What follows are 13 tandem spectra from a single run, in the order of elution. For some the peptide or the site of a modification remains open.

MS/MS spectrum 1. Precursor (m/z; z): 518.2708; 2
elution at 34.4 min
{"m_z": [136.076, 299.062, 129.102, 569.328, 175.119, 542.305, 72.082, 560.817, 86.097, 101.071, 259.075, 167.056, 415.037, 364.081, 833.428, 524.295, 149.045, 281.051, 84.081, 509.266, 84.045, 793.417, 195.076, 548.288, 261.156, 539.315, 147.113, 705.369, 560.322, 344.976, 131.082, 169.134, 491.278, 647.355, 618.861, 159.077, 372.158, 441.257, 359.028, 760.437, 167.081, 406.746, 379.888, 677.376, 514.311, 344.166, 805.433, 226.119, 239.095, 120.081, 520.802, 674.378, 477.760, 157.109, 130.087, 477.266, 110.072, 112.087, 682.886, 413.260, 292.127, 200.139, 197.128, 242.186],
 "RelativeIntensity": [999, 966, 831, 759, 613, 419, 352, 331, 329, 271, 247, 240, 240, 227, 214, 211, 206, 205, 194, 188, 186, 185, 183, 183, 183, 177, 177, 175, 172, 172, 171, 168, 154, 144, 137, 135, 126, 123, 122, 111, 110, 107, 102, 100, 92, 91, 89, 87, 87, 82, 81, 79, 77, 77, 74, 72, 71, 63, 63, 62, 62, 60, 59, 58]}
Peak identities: [(72.08, "imm(V)"), (84.05, "imm(Q-NH3)"), (84.08, "imm(K-NH3)"), (86.10, "imm(L/I)"), (101.07, "a1"), (129.10, "y1-H2O"), (130.09, "y1-NH3"), (147.11, "y1"), (259.08, "b2-NH3"), (261.16, "y2"), (372.16, "b3-NH3"), (509.27, "p-H2O^2+"), (548.29, "y4"), (647.36, "y5"), (760.44, "y6")]
Candidate peptides: {"QM(+15.99)IVC(+71.04)INK": "75%"}
Observed mass: 1034.527 Da

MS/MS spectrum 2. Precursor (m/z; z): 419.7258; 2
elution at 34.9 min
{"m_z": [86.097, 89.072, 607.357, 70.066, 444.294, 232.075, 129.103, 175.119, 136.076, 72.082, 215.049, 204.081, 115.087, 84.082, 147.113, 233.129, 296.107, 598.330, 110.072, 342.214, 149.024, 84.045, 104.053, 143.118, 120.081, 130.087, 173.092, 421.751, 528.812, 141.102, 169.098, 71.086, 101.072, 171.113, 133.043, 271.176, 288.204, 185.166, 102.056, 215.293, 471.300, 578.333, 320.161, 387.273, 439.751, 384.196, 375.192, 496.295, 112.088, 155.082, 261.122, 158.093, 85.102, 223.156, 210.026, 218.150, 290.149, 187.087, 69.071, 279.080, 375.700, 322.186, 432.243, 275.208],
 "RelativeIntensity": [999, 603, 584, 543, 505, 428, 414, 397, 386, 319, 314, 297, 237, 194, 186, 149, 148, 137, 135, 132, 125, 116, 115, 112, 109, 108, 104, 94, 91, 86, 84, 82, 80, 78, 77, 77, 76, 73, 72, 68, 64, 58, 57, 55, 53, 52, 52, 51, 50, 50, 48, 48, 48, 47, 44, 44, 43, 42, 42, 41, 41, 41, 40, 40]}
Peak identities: nothing assigned
Candidate peptides: no peptide assigned
Observed mass: 837.437 Da

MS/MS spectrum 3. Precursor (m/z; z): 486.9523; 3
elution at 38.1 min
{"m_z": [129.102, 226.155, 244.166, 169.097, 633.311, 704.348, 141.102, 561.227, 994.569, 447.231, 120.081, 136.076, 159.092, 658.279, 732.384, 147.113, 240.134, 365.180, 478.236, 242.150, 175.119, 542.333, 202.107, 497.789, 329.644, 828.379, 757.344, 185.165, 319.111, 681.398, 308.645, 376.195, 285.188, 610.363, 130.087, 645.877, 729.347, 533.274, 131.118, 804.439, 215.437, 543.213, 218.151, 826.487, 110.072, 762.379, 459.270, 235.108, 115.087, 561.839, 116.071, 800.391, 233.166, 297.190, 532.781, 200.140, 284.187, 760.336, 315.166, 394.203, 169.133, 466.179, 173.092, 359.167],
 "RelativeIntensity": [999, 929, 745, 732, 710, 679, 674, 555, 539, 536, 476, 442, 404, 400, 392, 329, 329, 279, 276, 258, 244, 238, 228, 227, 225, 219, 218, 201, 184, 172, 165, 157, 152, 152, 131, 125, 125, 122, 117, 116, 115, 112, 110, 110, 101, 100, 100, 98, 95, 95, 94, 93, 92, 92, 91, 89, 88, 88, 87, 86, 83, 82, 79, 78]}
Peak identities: [(129.10, "y1-H2O"), (130.09, "y1-NH3"), (141.10, "a2"), (147.11, "y1"), (169.10, "b2"), (226.16, "y2-H2O"), (240.13, "b3"), (244.17, "y2"), (297.19, "int. APK"), (459.27, "b10^2+"), (497.79, "y10^2+"), (542.33, "y5"), (561.84, "y11^2+"), (610.36, "y12^2+"), (645.88, "y13^2+"), (681.40, "y14^2+"), (804.44, "b9"), (826.49, "y8"), (994.57, "y10")]
Candidate peptides: {"PAAPKPAGNIANLPK": "99%"}
Molecular formula: C66H111N19O18
Calculated monoisotopic mass: 1457.8354 Da
Mass error: -0.3 ppm
Bonds covered: 10 of 14
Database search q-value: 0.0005
Organism: Ectocarpus siliculosus
Observed mass: 1457.835 Da

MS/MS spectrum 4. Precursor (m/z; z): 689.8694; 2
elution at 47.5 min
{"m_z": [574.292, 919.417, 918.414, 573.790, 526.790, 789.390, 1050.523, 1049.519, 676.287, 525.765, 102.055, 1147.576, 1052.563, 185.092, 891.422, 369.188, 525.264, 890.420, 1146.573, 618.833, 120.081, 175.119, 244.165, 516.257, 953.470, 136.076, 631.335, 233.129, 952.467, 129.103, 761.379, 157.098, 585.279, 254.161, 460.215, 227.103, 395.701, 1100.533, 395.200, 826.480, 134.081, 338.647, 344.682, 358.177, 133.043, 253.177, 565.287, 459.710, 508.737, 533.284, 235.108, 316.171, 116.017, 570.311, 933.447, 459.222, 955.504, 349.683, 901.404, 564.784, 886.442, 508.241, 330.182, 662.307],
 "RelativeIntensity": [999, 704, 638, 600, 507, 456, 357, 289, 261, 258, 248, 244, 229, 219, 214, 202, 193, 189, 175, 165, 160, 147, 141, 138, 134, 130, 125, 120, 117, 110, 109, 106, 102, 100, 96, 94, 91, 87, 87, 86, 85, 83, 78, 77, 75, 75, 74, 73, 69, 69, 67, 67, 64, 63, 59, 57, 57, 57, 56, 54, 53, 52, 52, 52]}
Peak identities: [(129.10, "y1-H2O"), (244.17, "y2"), (526.79, "y10^2+"), (570.31, "y11^2+"), (618.83, "y12^2+"), (826.48, "y8"), (891.42, "b10-NH3"), (955.50, "y9"), (1052.56, "y10")]
Candidate peptides: {"AAPSPQ(+0.98)GNIANLPK": "70%"}
Observed mass: 1377.724 Da

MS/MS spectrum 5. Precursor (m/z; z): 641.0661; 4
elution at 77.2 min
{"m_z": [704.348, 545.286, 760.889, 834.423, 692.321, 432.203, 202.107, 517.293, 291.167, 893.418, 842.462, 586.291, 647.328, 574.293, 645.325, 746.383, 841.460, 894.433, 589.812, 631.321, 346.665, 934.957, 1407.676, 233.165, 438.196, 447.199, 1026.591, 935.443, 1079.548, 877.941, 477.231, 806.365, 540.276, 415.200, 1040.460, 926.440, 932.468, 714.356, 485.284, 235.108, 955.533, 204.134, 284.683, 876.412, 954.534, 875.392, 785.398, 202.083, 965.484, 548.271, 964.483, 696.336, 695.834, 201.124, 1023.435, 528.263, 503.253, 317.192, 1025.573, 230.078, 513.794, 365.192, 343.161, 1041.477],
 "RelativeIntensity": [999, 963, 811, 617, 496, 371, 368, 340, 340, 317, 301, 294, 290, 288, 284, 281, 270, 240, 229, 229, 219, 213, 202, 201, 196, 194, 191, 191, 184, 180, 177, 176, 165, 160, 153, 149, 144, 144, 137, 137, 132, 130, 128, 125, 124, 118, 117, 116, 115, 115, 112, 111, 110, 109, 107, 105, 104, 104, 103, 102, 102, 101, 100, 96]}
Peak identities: [(201.12, "int. SI"), (202.08, "int. NS"), (204.13, "y2"), (230.08, "int. ND"), (235.11, "int. SF"), (291.17, "y3"), (343.16, "int. IND"), (346.67, "b6^2+"), (432.20, "b4"), (438.20, "b8-H2O^2+"), (447.20, "b8^2+"), (477.23, "y5"), (517.29, "a5"), (528.26, "b5-NH3"), (540.28, "y10^2+"), (545.29, "b5"), (548.27, "y6"), (589.81, "y11^2+"), (647.33, "y7"), (692.32, "b6"), (695.83, "y13-NH3^2+"), (696.34, "y13-NH3^2+ isotope"), (704.35, "y13^2+"), (714.36, "b19^3+"), (760.89, "y14^2+"), (806.37, "b7"), (834.42, "y15^2+"), (875.39, "b8-H2O"), (877.94, "y16^2+"), (926.44, "y17-NH3^2+"), (932.47, "y9"), (934.96, "y17^2+"), (1023.44, "b9-NH3"), (1040.46, "b9"), (1079.55, "y10"), (1407.68, "y13")]
Candidate peptides: {"RGMSIM(+15.99)NSFINDVFERVAGESGK at M+1": "99%"}
Molecular formula: C108H174N32O36S2
Calculated monoisotopic mass: 2559.2210 Da
Bonds covered: 16 of 22
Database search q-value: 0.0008
Organism: Ectocarpus siliculosus
Observed mass: 2560.235 Da (M+1 peak)

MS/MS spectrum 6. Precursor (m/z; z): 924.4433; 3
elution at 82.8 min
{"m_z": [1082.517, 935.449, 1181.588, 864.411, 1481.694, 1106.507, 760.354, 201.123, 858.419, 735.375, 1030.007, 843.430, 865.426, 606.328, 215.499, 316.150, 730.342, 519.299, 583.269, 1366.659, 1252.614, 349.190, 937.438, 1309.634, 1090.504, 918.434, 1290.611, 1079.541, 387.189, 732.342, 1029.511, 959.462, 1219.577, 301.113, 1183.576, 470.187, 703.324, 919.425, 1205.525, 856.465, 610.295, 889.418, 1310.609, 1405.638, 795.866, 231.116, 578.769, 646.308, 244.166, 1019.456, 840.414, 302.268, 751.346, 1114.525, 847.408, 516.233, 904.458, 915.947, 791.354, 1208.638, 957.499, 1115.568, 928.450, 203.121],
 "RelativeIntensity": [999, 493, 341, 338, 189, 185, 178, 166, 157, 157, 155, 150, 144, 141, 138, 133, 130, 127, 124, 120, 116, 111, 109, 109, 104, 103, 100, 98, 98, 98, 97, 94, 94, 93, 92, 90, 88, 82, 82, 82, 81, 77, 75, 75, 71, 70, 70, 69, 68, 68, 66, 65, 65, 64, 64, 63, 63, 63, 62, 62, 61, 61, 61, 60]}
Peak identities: [(201.12, "b2"), (301.11, "int. ADGG"), (316.15, "b3"), (349.19, "y3"), (387.19, "b4"), (516.23, "b5"), (519.30, "y5"), (606.33, "y6"), (610.30, "b11^2+"), (703.32, "b13^2+"), (732.34, "y15-H2O^2+"), (735.38, "y7"), (751.35, "b15-H2O^2+"), (760.35, "b15^2+"), (795.87, "b16^2+"), (840.41, "b8-H2O"), (858.42, "b8"), (864.41, "y8"), (918.43, "p-H2O^3+"), (935.45, "y9"), (959.46, "b9"), (1082.52, "y10"), (1106.51, "b10"), (1181.59, "y11"), (1219.58, "b11"), (1252.61, "y12"), (1290.61, "b12"), (1309.63, "y13"), (1366.66, "y14"), (1405.64, "b13"), (1481.69, "y15")]
Candidate peptides: {"SLDAEDKVTM(+15.99)LADGGAVFAEESGLCVK": "99%"}
Molecular formula: C117H191N29O44S2
Calculated monoisotopic mass: 2770.3041 Da
Mass error: +1.4 ppm
Bonds covered: 20 of 26
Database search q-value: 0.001
Organism: Ectocarpus siliculosus
Observed mass: 2770.308 Da

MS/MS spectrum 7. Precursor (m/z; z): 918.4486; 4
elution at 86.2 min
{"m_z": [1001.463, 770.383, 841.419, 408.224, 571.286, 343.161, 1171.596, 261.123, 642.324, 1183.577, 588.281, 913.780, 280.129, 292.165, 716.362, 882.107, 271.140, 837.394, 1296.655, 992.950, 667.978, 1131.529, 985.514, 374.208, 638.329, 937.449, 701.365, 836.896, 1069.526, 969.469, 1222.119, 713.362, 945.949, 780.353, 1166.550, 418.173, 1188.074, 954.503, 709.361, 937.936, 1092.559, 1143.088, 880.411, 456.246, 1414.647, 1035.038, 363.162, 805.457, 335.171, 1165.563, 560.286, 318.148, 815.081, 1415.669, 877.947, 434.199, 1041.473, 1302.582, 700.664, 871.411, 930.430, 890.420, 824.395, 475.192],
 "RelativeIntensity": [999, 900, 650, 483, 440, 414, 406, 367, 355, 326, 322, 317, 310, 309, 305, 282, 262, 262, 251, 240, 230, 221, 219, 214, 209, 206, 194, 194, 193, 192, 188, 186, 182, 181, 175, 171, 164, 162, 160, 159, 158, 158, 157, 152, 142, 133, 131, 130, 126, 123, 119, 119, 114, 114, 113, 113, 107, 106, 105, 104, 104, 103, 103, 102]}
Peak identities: [(261.12, "int. PY"), (271.14, "b3"), (280.13, "y2"), (292.17, "int. YK"), (318.15, "int. M(+15.99)GI"), (343.16, "int. IND"), (374.21, "int. PYI"), (408.22, "y3"), (418.17, "b4"), (456.25, "int. IIND"), (475.19, "b5"), (560.29, "a6"), (571.29, "y4"), (588.28, "b6"), (642.32, "y5"), (701.37, "b7"), (713.36, "y6"), (716.36, "int. PYIIND"), (770.38, "y7"), (780.35, "b14^2+"), (824.40, "y8-NH3"), (836.90, "b15^2+"), (837.39, "b15^2+ isotope"), (841.42, "y8"), (871.41, "b16-H2O^2+"), (880.41, "b16^2+"), (954.50, "y9"), (992.95, "b18-NH3^2+"), (1001.46, "b18^2+"), (1041.47, "b19-NH3^2+"), (1069.53, "y10"), (1131.53, "b20^2+"), (1166.55, "y11-NH3"), (1183.58, "y11"), (1188.07, "b21^2+"), (1296.66, "y12"), (1415.67, "b25^2+")]
Candidate peptides: {"AAQM(+15.99)GILAMM(+31.99)VHEQLSNQPYIINDLAGAAYKFN": "50%", "AAQM(+15.99)GILAM(+31.99)MVHEQLSNQPYIINDLAGAAYKFN": "35%"}
The site of the modification is ambiguous.
Organism: Ectocarpus siliculosus
Observed mass: 3669.765 Da

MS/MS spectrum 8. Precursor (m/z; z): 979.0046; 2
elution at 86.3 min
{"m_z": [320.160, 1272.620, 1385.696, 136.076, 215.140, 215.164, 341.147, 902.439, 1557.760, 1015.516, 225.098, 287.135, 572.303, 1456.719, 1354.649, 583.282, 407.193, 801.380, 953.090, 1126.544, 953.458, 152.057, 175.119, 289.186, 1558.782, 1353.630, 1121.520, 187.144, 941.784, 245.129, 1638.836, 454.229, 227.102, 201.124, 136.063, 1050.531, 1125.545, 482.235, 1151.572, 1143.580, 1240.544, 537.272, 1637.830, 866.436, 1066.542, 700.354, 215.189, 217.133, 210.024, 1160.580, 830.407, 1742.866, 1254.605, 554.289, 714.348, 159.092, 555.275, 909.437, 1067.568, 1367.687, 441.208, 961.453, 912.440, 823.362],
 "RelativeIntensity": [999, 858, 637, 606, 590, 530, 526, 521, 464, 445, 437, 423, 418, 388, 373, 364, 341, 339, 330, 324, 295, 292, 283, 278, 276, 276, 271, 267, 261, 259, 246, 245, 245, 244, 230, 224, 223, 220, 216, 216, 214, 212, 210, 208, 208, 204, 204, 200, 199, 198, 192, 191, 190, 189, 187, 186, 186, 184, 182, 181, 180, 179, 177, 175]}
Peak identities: [(187.14, "a2"), (201.12, "int. LS"), (215.14, "b2"), (217.13, "int. PF-CO"), (245.13, "int. PF"), (287.14, "int. TGQ"), (320.16, "y3"), (407.19, "y4"), (554.29, "b6-H2O"), (555.28, "b6-NH3"), (572.30, "b6"), (714.35, "y7"), (801.38, "y8"), (902.44, "y9"), (1015.52, "y10"), (1126.54, "y11-NH3"), (1143.58, "y11"), (1254.61, "y12-H2O"), (1272.62, "y12"), (1367.69, "y13-H2O"), (1385.70, "y13"), (1456.72, "y14"), (1557.76, "y15"), (1637.83, "b16"), (1638.84, "b16 isotope"), (1742.87, "y17")]
Candidate peptides: {"LTGQTAIEQLTSGHLSPFG": "99%"}
Molecular formula: C86H137N23O29
Calculated monoisotopic mass: 1955.9953 Da
Mass error: -0.3 ppm
Bonds covered: 12 of 18
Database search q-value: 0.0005
Organism: Ectocarpus siliculosus
Observed mass: 1955.995 Da

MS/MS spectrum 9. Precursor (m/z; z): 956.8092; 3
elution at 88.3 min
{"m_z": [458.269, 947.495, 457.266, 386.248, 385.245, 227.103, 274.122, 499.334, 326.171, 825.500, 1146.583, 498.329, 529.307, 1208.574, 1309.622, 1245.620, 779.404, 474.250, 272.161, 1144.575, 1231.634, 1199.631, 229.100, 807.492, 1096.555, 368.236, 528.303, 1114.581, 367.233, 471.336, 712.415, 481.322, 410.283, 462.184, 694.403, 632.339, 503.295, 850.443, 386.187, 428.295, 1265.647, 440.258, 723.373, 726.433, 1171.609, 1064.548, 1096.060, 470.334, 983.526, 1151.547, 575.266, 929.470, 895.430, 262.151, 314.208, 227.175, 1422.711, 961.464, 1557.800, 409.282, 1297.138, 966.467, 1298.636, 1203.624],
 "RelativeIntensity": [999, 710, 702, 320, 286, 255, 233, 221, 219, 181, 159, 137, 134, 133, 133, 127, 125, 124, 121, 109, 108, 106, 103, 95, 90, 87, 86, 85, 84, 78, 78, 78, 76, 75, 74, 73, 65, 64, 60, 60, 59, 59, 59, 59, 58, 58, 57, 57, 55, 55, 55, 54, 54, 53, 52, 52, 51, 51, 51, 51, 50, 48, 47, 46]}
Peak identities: [(262.15, "y2"), (272.16, "int. GIT"), (274.12, "b3"), (314.21, "int. LVT"), (385.25, "int. ITGL"), (462.18, "b5"), (474.25, "y8^2+"), (503.30, "y4"), (575.27, "b6"), (632.34, "y5"), (779.40, "y6"), (850.44, "y7"), (929.47, "y17-CH4SO^2+"), (947.50, "y8"), (961.46, "y17^2+"), (1096.06, "y20^2+"), (1096.56, "y20^2+ isotope"), (1114.58, "y21-CH4SO^2+"), (1144.58, "y11-CH4SO"), (1146.58, "y21^2+"), (1151.55, "y10"), (1199.63, "y23-CH4SO^2+"), (1208.57, "y11"), (1231.63, "y23^2+"), (1245.62, "y12-CH4SO"), (1297.14, "y24^2+"), (1309.62, "y12"), (1422.71, "y13"), (1557.80, "b15")]
Candidate peptides: {"AAMMGITGLVTHNFLTGGM(+15.99)PAFEQISR at M+2": "99%"}
Molecular formula: C125H200N34O37S3
Calculated monoisotopic mass: 2865.3976 Da
Bonds covered: 16 of 26
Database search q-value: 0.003
Organism: Ectocarpus siliculosus
Observed mass: 2867.406 Da (M+2 peak)

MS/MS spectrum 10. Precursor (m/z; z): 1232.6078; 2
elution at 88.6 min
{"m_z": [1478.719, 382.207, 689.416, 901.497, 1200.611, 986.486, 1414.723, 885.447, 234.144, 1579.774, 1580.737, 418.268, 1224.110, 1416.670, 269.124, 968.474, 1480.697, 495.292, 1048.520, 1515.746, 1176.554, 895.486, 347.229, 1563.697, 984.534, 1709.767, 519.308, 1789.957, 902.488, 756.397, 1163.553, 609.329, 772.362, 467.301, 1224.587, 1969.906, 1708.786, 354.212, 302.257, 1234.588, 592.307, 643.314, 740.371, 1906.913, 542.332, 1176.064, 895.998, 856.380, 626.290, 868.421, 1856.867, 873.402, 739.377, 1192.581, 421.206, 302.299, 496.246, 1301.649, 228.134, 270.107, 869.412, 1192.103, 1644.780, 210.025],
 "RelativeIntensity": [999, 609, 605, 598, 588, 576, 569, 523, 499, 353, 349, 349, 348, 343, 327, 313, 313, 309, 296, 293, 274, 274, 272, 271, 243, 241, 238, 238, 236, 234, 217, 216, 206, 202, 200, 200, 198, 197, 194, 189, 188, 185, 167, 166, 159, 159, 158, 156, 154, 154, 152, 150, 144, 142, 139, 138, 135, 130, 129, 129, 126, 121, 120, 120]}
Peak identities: [(228.13, "int. NL"), (234.14, "y2"), (269.12, "int. PGN"), (270.11, "int. PN(+0.98)G"), (347.23, "y3"), (354.21, "a4"), (382.21, "b4"), (418.27, "y4"), (495.29, "b5"), (496.25, "int. PGNLN"), (519.31, "y5"), (592.31, "b6-NH3"), (609.33, "b6"), (643.31, "int. PGNLNF"), (689.42, "y7"), (739.38, "b7-NH3"), (756.40, "b7"), (868.42, "b8-NH3"), (885.45, "b8"), (901.50, "y9"), (968.47, "b9-H2O"), (984.53, "y10-CH4SO"), (986.49, "b9"), (1048.52, "y10"), (1163.55, "y11"), (1176.06, "y22^2+"), (1224.11, "p-NH3^2+"), (1234.59, "y12"), (1301.65, "b12"), (1414.72, "y14-CH4SO"), (1416.67, "b13"), (1478.72, "y14"), (1563.70, "b14"), (1579.77, "y15"), (1708.79, "y16"), (1969.91, "y18")]
Candidate peptides: {"LPGNLNFETPFADM(+15.99)PN(+0.98)GLTAISK": "98%"}
Molecular formula: C110H170N26O36S
Calculated monoisotopic mass: 2463.1992 Da
Mass error: +0.8 ppm
Bonds covered: 16 of 22
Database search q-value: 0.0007
Organism: Ectocarpus siliculosus
Observed mass: 2463.201 Da

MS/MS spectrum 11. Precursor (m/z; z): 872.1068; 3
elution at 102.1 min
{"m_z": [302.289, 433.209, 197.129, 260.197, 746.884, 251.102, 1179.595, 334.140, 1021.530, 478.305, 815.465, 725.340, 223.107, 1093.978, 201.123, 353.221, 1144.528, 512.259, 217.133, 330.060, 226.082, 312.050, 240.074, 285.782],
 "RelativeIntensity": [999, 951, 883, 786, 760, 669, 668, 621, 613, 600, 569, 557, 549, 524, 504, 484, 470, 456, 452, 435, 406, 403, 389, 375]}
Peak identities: [(223.11, "a2"), (251.10, "b2"), (260.20, "y2"), (334.14, "b3-H2O"), (433.21, "b4-H2O"), (478.31, "y4"), (1021.53, "y8"), (1179.60, "y10")]
Candidate peptides: {"SYTVINSLGDAPSQGTWDELFAKL at M+2": "60%"}
Observed mass: 2613.299 Da (M+2 peak)

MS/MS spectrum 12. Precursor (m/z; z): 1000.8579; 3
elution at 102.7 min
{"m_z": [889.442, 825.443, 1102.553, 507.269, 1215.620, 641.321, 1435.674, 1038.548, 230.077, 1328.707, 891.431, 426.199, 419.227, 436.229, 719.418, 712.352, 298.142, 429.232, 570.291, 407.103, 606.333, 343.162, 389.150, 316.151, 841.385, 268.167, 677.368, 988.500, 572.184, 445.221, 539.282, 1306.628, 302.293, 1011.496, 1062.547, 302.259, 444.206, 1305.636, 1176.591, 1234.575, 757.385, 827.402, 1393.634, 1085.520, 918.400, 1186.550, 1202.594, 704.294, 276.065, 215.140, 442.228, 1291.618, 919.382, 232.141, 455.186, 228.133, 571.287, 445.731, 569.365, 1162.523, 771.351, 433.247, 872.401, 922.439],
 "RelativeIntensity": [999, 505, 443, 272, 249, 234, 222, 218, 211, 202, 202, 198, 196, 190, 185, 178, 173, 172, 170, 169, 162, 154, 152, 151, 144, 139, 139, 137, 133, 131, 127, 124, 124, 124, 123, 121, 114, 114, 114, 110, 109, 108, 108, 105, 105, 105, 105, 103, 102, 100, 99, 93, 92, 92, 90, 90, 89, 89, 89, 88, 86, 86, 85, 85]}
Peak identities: [(436.23, "y7-H2O^2+"), (445.22, "y7^2+"), (570.29, "b6"), (641.32, "b7"), (677.37, "y5"), (712.35, "b8"), (825.44, "y7-CH4SO"), (841.39, "b9"), (872.40, "y7-NH3"), (889.44, "y7"), (988.50, "y8"), (1011.50, "b11"), (1038.55, "y9-CH4SO"), (1085.52, "y9-NH3"), (1102.55, "y9"), (1215.62, "y10"), (1306.63, "b14-H2O"), (1328.71, "y11"), (1393.63, "b15-H2O")]
Candidate peptides: {"AQADALAAEGIQANSFLLLNVPDEM(+15.99)LIR at M+1": "90%"}
Molecular formula: C131H215N35O43S
Calculated monoisotopic mass: 2998.5434 Da
Bonds covered: 11 of 27
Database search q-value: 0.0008
Organism: Ectocarpus siliculosus
Observed mass: 2999.552 Da (M+1 peak)

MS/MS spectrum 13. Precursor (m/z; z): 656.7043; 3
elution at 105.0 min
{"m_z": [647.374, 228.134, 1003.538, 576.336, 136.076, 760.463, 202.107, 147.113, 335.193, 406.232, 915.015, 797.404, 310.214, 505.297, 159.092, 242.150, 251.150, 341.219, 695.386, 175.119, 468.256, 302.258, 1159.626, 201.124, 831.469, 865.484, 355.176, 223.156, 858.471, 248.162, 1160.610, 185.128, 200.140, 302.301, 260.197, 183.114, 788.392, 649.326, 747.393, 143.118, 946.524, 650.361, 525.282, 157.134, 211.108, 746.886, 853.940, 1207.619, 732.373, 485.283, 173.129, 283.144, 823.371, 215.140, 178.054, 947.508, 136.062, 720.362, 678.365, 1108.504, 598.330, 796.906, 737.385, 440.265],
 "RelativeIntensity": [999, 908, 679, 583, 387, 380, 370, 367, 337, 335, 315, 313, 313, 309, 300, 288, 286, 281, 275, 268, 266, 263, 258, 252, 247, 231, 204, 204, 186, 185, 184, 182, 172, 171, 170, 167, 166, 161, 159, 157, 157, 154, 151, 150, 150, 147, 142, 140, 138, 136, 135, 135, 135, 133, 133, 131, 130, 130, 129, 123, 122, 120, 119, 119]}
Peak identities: [(147.11, "y1"), (157.13, "int. AL-CO"), (159.09, "y3-H2O^2+"), (185.13, "int. AL"), (200.14, "a2"), (211.11, "b2-NH3"), (228.13, "b2"), (242.15, "int. AAV"), (248.16, "y2"), (335.19, "y3"), (341.22, "b3"), (355.18, "int. PAW"), (406.23, "y4"), (505.30, "y5"), (525.28, "int. PAWLG"), (576.34, "y6"), (647.37, "y7"), (650.36, "p-H2O^3+"), (678.37, "b6-NH3"), (695.39, "b6"), (760.46, "y8"), (865.48, "b8"), (946.52, "y10"), (1003.54, "y11"), (1159.63, "y13")]
Candidate peptides: {"LNLPAWLGVGDALAAVASTK at M+1": "99%"}
Molecular formula: C90H147N23O26
Calculated monoisotopic mass: 1966.0888 Da
Bonds covered: 15 of 19
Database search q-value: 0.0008
Organism: Ectocarpus siliculosus
Observed mass: 1967.091 Da (M+1 peak)

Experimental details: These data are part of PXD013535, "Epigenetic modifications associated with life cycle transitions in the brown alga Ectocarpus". Sampled organism(s): Ectocarpus siliculosus. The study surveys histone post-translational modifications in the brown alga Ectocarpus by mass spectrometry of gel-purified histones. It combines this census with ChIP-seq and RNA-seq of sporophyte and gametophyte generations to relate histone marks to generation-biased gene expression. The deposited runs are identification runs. Experimental condition: strain: Ec32; material: histones from isolated nuclei; extract: acid-extracted histones, SDS-PAGE gel band, protease digest. enzyme=trypsin. Note that the data were acquired on Q Exactive HF-X with HCD fragmentation.